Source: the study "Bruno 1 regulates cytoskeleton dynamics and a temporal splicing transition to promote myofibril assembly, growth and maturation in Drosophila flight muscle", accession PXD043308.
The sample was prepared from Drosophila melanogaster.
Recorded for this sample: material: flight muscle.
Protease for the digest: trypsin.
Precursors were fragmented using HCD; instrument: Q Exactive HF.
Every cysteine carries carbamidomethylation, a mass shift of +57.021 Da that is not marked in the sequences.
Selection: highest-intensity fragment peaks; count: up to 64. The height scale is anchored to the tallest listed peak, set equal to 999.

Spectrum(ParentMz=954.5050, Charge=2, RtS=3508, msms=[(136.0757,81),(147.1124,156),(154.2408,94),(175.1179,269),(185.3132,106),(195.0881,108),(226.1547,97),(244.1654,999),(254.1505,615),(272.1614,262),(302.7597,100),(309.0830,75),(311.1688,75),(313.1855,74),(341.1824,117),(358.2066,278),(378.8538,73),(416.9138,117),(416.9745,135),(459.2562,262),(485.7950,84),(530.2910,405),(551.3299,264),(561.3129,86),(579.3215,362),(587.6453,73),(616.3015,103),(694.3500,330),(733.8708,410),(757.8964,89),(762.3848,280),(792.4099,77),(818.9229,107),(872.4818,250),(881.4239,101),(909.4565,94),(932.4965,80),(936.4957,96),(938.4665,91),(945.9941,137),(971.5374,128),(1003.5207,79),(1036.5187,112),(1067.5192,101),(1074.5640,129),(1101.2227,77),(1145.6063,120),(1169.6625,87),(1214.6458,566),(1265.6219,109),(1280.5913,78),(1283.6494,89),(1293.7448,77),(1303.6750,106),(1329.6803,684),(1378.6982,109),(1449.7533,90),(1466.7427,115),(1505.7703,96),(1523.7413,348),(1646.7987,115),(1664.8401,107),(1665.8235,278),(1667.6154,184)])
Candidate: GTLIGHN(deam)GWVTQIATNPK
Probability correct: 99%
Formula: C85H134N24O26
Monoisotopic mass: 1906.9901 Da
Intensity explained: 71%
Cleavages seen: 13 of 17
Source protein: Small ribosomal subunit protein RACK1 (Rack1, O18640)
Species: Drosophila melanogaster
Explained peaks: 147.1124 y1; 195.0881 GH internal; 226.1547 y2-H2O; 244.1654 y2; 254.1505 b3-H2O; 272.1614 b3; 313.1855 QIA internal; 341.1824 y3-NH3; 358.2066 y3; 459.2562 y4; 530.2910 y5; 551.3299 a6; 561.3129 b6-H2O; 579.3215 b6; 694.3500 b7; 733.8708 y13^2; 762.3848 y14^2; 818.9229 y15^2; 872.4818 y8; 945.9941 parent-NH3^2; 971.5374 y9; 1036.5187 b10; 1214.6458 y11; 1265.6219 b12; 1329.6803 y12; 1378.6982 b13; 1449.7533 b14; 1466.7427 y13; 1505.7703 y14-H2O; 1523.7413 y14; 1646.7987 b16-H2O; 1664.8401 b16